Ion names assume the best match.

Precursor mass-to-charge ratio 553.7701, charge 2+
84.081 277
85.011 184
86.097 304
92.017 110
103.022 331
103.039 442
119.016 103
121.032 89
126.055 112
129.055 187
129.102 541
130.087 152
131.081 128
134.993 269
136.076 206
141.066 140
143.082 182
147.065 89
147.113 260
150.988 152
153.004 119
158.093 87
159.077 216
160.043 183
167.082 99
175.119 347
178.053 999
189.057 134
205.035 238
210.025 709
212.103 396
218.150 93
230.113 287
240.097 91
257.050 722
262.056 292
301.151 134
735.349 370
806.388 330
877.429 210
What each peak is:
ion	m/z
y1-H2O	129.102
b3-H2O	212.103
y7	735.349
y8	806.388
b3	230.113
immonium K-NH3	84.081
y1	147.113
b2	159.077
y9	877.429
y1-NH3	130.087
b2-H2O	141.066
b4	301.151
a2	131.081
y2	218.150
Peptide: ASAAASESDVAK
Estimated probability: 0.99
Intensity explained: 34%
Bonds covered: 6 of 11
Taxon: Saccharomyces cerevisiae

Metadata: Species in the dataset: Chlamydomonas reinhardtii and Saccharomyces cerevisiae. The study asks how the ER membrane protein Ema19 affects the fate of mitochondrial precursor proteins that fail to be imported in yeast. Sample details: material: cell lysate; medium: full medium with 2% glucose; extract: GFP-Trap co-immunoprecipitation, on-bead tryptic digest. The peptides result from digestion with trypsin. The instrument used was Q Exactive HF. Fragment m/z values are singly charged equivalents where a charge could be assigned, and as recorded otherwise.